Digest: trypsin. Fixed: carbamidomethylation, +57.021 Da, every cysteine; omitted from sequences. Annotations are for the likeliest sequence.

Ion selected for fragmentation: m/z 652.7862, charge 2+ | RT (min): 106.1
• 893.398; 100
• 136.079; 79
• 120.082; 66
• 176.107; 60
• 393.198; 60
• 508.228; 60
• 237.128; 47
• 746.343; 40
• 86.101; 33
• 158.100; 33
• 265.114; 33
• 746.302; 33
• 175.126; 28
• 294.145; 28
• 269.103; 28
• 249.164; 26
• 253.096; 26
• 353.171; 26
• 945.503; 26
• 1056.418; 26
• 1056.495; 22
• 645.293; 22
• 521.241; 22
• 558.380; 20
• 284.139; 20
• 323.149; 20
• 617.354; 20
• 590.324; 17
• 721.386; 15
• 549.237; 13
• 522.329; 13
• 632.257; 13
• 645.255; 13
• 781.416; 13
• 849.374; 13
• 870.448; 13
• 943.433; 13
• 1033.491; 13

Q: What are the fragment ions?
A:
ion	m/z
y1	175.126
y3	393.198
y4	508.228
y5	645.293
y5^2	323.149
y6	746.343
y7	893.398
y8	1056.495
y1-NH3	158.100
F immonium	120.082
Y immonium	136.079

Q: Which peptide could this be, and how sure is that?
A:
#1 FTYFTHDMSR 0.99

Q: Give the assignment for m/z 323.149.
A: The peak at m/z 323.149 is assigned to y5^2, which represents the last 5 residues (HDMSR), charge 2+.